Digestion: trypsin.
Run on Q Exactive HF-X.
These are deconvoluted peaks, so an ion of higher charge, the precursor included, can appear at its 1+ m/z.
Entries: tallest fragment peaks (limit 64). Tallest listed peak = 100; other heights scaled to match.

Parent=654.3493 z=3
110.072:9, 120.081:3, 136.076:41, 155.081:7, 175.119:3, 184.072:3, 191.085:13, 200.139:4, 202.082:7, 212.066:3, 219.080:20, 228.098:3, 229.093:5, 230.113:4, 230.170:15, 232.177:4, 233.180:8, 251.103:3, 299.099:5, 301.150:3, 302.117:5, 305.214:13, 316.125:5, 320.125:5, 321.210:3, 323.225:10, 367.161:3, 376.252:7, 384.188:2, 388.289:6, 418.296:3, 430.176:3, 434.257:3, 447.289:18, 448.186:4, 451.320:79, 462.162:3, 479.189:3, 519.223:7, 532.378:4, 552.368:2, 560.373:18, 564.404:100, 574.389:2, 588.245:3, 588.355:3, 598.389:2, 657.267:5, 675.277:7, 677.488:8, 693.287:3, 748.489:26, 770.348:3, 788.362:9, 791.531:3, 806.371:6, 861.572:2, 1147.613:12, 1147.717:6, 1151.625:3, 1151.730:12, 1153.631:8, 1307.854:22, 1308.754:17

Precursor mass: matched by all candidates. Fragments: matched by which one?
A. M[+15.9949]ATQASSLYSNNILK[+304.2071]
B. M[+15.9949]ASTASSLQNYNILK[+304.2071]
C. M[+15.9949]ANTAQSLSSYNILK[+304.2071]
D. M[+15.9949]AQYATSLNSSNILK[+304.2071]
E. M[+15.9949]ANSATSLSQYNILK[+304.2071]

A fits best.

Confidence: 0.99
Peak annotations: 136.076 (immonium Y); 155.081 (b2-CH4SO); 184.072 (internal SN-H2O); 191.085 (a2); 202.082 (internal SN); 219.080 (b2); 229.093 (internal NN); 230.113 (internal TQ); 251.103 (internal YS); 301.150 (internal ATQ); 302.117 (b3-H2O); 305.214 (tag ion); 316.125 (internal SNN); 320.125 (b3); 384.188 (b4-CH4SO); 430.176 (b4-H2O); 448.186 (b4); 451.320 (y1); 479.189 (internal YSNN); 519.223 (b5); 564.404 (y2); 588.245 (b6-H2O); 675.277 (b7-H2O); 677.488 (y3); 693.287 (b7); 788.362 (b8-H2O); 791.531 (y4); 806.371 (b8)